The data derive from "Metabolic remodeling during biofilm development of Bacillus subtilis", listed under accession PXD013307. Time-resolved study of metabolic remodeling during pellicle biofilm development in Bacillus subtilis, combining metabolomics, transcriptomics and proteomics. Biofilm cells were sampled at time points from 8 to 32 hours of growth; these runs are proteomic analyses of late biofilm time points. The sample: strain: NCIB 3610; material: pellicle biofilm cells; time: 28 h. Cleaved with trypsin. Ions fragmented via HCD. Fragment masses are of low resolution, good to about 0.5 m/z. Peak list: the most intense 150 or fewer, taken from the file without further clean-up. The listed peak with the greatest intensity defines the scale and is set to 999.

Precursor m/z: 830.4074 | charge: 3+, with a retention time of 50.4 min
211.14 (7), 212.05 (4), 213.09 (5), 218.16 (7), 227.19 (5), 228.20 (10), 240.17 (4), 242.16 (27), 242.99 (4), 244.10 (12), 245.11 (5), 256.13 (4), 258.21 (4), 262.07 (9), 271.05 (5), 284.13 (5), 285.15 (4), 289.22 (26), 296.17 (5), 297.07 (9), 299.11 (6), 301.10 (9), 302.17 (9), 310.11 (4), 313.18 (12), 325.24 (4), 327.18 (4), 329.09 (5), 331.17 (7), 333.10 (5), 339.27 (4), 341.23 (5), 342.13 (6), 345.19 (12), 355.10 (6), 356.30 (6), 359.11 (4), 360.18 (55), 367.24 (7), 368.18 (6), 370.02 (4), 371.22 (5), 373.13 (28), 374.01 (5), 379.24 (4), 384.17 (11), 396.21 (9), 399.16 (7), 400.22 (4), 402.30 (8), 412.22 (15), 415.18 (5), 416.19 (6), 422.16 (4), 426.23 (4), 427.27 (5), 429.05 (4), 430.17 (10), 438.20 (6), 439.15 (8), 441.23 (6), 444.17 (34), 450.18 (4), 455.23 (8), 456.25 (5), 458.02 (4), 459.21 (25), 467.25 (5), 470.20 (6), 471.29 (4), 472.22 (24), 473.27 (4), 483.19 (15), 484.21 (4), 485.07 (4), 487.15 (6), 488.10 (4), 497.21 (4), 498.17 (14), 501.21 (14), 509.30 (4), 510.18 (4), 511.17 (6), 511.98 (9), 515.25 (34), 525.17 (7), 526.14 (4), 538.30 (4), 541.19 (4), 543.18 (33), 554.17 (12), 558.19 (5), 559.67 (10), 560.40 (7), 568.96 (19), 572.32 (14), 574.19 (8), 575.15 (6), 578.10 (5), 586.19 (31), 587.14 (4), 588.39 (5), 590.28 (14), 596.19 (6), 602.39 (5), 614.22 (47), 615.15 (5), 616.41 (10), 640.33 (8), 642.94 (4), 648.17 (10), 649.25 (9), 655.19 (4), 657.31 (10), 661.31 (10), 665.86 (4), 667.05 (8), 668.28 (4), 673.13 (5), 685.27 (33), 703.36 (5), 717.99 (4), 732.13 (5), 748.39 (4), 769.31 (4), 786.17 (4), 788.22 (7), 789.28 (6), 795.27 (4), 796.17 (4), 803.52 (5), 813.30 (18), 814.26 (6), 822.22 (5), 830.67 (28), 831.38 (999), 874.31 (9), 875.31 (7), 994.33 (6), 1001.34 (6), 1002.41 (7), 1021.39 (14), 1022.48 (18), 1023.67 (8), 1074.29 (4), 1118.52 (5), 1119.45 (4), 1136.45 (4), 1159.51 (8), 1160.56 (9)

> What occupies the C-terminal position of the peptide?
Lysine, written K.

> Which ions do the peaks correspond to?
y2 +PK at 244.10 | y3 +E at 373.13 | y4 +N at 487.15 | y5 +S at 574.19 | y7 +DV at 788.22 | y9 +NV at 1001.34 | y11 +SA at 1159.51 | b2 +YH at 301.10 | b4²⁺ +FE at 289.22 | b5 +A at 648.17 | b7 +PE at 874.31 | b8 +F at 1021.39 | b9 +P at 1118.52 | b10²⁺ +I at 616.41 | b11²⁺ +V at 665.86 | b3-H2O at 430.17 | y3 M+1 at 374.01 | b9 M+1 at 1119.45

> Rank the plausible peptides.
YHFEAPEFPIVSANVDVSNEPK (confidence 0.99)

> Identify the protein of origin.
Trifunctional nucleotide phosphoesterase protein YfkN (yfkN, O34313), residues 767 to 788.